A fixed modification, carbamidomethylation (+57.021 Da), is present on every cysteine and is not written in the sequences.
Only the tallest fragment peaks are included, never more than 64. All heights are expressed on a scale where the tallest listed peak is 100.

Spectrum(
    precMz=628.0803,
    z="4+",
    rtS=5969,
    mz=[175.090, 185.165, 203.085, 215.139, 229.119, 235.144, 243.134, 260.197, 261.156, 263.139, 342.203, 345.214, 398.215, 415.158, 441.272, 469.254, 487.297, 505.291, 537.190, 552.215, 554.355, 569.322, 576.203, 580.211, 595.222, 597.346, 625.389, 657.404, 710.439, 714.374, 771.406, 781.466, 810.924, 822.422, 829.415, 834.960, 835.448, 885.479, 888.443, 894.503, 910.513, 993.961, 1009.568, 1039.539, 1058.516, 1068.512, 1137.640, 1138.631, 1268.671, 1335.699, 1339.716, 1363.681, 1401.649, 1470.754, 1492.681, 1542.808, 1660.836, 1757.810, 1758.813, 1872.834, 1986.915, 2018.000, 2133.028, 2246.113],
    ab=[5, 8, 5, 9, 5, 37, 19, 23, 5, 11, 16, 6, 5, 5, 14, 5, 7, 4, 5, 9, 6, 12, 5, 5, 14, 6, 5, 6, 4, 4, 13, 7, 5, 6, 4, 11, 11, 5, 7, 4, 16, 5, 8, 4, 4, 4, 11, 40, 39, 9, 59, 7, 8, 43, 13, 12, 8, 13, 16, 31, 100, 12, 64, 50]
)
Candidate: IEVVIANNDAMAMGAVEALKAHNK 0.99
PTMs: none
Precursor error: +3.7 ppm
Explained intensity: 34%
Order not fixed by the main ion series: I1-E2, N7-D9, G14-A15, N23-K24
What each peak is: 215.139 is a2; 243.134 is b2; 261.156 is y2; 342.203 is b3; 398.215 is y3; 415.158 is int(ANND); 441.272 is b4; 469.254 is y4; 505.291 is y9^2; 554.355 is b5; 569.322 is y11^2; 597.346 is y5; 625.389 is b6; 710.439 is y6; 771.406 is y15^2; 781.466 is y7; 910.513 is y8; 1009.568 is y9; 1039.539 is b10; 1137.640 is y11; 1268.671 is y12; 1339.716 is y13; 1470.754 is y14
Further peaks fit a co-eluting peptide: YVIDELDQICQRDRSELDLK (4+), giving 260.197 is y2; 263.139 is b2; 1660.836 is y13; 2018.000 is y16; 2133.028 is y17; 2246.113 is y18

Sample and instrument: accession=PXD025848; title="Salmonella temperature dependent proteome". Sample: Salmonella enterica subsp. enterica serovar Typhimurium str. 14028S. Experimental condition: strain: 14028s (NCTC 12023); genotype: wild type; material: whole cell lysate; treatment: growth temperature 20 °C; medium: LB medium. The proteins underwent trypsin digestion. Tandem mass spectra were obtained on Q Exactive.